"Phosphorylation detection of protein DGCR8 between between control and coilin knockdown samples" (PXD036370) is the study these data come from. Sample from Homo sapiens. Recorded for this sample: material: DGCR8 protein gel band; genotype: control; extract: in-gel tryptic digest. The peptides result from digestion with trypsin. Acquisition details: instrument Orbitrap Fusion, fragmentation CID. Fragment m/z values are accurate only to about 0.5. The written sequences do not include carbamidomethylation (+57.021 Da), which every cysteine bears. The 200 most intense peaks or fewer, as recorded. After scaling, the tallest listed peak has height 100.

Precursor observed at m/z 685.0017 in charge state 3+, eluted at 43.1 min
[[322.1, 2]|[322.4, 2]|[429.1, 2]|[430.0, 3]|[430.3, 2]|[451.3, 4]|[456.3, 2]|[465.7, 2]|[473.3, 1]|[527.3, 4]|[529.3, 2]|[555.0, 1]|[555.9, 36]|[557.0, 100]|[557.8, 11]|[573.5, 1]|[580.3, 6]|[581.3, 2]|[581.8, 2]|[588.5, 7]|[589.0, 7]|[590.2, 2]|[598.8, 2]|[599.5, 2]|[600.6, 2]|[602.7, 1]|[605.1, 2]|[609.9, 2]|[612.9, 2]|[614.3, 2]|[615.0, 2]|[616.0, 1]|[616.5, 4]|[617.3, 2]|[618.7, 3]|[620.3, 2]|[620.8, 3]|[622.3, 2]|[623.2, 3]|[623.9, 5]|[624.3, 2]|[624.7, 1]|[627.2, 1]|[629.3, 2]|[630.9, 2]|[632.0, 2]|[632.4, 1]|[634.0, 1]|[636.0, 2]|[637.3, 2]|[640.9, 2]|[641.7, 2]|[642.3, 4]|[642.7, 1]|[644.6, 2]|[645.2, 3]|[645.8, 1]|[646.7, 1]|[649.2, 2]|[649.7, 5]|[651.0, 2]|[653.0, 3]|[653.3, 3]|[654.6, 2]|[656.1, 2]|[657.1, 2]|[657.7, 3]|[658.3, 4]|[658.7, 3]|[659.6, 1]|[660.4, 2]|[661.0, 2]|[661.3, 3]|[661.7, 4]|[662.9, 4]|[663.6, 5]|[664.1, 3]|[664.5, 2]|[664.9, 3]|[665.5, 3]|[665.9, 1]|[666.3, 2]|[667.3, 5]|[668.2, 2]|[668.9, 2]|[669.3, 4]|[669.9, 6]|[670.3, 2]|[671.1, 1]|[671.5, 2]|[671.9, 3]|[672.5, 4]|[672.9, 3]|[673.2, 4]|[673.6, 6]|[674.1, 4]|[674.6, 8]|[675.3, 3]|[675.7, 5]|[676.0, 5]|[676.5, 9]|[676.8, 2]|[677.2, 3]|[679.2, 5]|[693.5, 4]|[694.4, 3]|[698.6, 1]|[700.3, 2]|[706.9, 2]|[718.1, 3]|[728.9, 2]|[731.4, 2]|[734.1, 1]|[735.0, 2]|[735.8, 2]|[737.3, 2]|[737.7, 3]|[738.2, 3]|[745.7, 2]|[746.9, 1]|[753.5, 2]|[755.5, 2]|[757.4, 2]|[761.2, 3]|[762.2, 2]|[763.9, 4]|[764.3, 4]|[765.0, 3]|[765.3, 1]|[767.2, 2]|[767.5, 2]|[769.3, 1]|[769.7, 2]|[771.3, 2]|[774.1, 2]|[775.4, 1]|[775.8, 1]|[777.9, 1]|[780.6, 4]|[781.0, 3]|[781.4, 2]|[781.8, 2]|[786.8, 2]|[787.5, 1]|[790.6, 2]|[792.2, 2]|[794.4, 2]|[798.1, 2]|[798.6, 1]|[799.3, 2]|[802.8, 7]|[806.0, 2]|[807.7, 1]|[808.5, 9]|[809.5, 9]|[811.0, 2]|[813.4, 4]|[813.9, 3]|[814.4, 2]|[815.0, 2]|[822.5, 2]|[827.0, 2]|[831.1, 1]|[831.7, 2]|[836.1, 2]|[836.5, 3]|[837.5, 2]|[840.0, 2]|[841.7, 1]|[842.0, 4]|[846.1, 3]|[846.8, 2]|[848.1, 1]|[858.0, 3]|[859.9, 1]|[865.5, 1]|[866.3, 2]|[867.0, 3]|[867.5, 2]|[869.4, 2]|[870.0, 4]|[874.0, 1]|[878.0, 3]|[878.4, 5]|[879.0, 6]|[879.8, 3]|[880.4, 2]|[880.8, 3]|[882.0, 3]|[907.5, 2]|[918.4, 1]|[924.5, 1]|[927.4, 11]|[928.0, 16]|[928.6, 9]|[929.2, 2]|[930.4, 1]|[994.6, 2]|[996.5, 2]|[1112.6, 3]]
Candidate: AKVEVCKDESVDLEEFR - confident, 99%
Modified residues: only the fixed ones
Elemental formula: C87H141N23O32S
Monoisotopic mass: 2051.9834 Da
Matched intensity: 7%
Organism: Homo sapiens
Precursor neutral mass: 2051.983 Da
Explained peaks:
927.4  y15++
676.5  y5-NH3
808.5  y6
580.3  y4
527.3  b5
451.3  y3
581.3  y4 isotope
994.6  y8